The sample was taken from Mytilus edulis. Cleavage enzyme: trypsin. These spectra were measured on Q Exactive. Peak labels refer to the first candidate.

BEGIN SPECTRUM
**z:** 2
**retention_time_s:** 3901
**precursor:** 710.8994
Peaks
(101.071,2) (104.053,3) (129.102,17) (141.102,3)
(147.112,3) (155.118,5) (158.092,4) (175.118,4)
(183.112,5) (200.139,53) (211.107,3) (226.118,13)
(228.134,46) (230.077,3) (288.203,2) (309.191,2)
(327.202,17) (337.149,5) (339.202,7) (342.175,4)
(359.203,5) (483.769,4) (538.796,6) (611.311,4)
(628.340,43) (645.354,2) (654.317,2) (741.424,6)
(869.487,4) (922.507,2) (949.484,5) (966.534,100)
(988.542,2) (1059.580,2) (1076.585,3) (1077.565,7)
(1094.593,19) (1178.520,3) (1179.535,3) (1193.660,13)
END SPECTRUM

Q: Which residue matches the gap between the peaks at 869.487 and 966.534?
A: The two peaks differ by 97.047; this matches proline (P), residue mass 97.053.

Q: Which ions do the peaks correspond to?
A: 101.071 -> Q immonium; 158.092 -> y1-17; 175.118 -> y1; 200.139 -> a2; 211.107 -> b2-17; 226.118 -> internal-QP; 228.134 -> b2; 309.191 -> b3-18; 327.202 -> b3; 339.202 -> internal-PQI; 342.175 -> y3-17; 359.203 -> y3; 483.769 -> y9^2+; 538.796 -> y10-18^2+; 611.311 -> y6-17; 628.340 -> y6; 741.424 -> y7; 869.487 -> y8; 966.534 -> y9; 1076.585 -> y10-18; 1077.565 -> y10-17; 1094.593 -> y10; 1193.660 -> y11

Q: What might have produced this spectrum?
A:
1. NIVQPQIPATPSR - confident, 99%

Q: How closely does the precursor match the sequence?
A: Computed m/z 710.8990, giving +0.6 ppm error.

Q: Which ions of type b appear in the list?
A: b2 and b3.